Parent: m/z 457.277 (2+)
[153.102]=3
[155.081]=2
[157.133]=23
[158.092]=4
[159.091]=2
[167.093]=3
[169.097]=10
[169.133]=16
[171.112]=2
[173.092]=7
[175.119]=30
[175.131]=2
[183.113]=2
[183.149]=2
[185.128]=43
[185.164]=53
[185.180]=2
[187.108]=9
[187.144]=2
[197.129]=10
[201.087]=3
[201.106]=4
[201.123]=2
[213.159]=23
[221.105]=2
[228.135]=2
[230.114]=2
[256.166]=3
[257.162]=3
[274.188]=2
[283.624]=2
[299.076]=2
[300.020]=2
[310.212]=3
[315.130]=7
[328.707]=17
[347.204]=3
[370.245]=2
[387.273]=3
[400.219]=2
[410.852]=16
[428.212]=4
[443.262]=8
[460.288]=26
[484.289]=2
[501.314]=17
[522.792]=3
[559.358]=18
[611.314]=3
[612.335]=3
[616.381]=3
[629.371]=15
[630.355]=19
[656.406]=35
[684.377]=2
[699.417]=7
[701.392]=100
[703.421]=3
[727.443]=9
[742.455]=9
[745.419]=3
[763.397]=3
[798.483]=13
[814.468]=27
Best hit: VLAENLVR - very high, 99%
Backbone bonds with an ion: 7 of 7
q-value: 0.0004
Source protein: aconitate hydratase (PA0794, Q9I5E4)
Residues: 40-47
Neutral mass: 912.539 Da
Order taken from the database: none
Interpreted peaks:
- 158.092: y(1)-NH3
- 173.092: internal AE-CO
- 175.119: y(1)
- 185.164: a(2)
- 201.087: internal AE
- 213.159: b(2)
- 228.135: internal NL
- 257.162: y(2)-NH3
- 274.188: y(2)
- 315.130: internal AEN
- 370.245: y(3)-NH3
- 387.273: y(3)
- 428.212: internal LAEN
- 484.289: y(4)-NH3
- 501.314: y(4)
- 630.355: y(5)
- 701.392: y(6)
- 814.468: y(7)
Probable co-eluting peptide: LAAPVLTAR, charge 2, m/z 456.29; its peaks: b(2) 185.128, b(3) 256.166, y(3) 347.204, y(4) 460.288, y(5) 559.358, y(6) 656.406, y(7) 727.443, y(8) 798.483

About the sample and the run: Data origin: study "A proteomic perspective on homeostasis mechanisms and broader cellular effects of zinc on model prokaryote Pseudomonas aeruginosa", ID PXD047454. Species of origin: Pseudomonas aeruginosa PAO1. Conditions of this sample: material: cells; medium: M9 minimal medium; time: 16 h (mid-log phase). Proteolysis was carried out with trypsin. MS instrument: Q Exactive.